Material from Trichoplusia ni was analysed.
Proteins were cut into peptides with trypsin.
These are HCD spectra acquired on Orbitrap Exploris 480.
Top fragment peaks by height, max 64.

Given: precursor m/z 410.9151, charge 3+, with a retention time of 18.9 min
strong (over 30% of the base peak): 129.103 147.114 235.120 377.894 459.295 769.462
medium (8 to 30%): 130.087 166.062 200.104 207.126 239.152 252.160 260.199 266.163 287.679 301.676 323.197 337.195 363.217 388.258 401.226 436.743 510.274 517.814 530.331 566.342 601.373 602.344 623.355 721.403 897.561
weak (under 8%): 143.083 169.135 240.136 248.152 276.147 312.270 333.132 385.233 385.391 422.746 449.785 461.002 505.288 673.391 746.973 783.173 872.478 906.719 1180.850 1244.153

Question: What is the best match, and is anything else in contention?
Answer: VPHKPAAAAGALK (99%)

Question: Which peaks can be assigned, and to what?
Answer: 769.462 (y9), 235.120 (internal PH), 129.103 (y1-H2O), 377.894 (y12+++), 147.114 (y1), 459.295 (y5), 266.163 (internal HK), 530.331 (y6), 388.258 (y4), 130.087 (y1-NH3), 897.561 (y10), 517.814 (y11++), 601.373 (y7), 363.217 (internal PHK), 260.199 (y2), 602.344 (internal PHKPAA), 207.126 (internal PH-CO), 200.104 (internal AAG), 566.342 (y12++), 240.136 (internal PAA), 169.135 (a2), 143.083 (internal AA), 385.233 (y9++)